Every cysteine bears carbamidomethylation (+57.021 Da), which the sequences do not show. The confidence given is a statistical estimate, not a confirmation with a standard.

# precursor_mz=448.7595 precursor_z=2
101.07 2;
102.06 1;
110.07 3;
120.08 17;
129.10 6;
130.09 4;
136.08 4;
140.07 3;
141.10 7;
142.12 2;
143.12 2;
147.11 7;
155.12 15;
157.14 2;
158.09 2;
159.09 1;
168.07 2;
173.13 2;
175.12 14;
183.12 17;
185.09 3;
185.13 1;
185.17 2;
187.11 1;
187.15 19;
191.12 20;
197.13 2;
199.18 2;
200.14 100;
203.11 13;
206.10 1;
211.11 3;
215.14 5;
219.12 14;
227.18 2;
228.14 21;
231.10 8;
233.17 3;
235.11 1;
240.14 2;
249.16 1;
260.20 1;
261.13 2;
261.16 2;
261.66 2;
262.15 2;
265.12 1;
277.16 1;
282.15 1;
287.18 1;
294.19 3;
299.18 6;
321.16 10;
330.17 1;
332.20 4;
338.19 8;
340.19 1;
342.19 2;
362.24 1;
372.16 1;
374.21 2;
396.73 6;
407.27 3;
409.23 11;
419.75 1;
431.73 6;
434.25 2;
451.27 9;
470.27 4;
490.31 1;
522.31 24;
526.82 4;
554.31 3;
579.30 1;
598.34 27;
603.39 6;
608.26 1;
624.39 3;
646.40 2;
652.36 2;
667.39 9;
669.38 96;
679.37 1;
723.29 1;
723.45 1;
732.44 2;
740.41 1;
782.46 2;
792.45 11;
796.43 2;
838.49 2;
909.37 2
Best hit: NIAFIYR
Reliability: 0.99
Modifications: none
Elemental formula: C43H65N11O10
Calculated monoisotopic mass: 895.4916 Da
Share of listed intensity explained: 58%
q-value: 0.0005
Measured neutral mass: 895.504 Da
Annotated peaks: 200.14 a2, 669.38 y5, 598.34 y4, 228.14 b2, 191.12 int(AF-CO), 120.08 Imm-F, 219.12 int(AF), 175.12 y1, 321.16 y2-NH3, 451.27 y3, 338.19 y2, 299.18 b3, 136.08 Imm-Y, 332.20 int(IAF), 233.17 int(FI-CO), 211.11 b2-NH3, 434.25 y3-NH3, 652.36 y5-NH3, 158.09 y1-NH3, 261.16 int(FI), 157.14 int(IA-CO), 782.46 y6, 185.13 int(IA), 282.15 b3-NH3, 277.16 int(IY), 249.16 int(IY-CO)

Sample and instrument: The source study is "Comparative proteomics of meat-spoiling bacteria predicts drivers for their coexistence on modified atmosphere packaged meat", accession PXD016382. Conditions of this sample: material: bacterial cells; medium: meat simulation medium; time: exponential growth phase. Protein cleavage by trypsin. MS/MS on Q Exactive HF-X, fragmentation by HCD.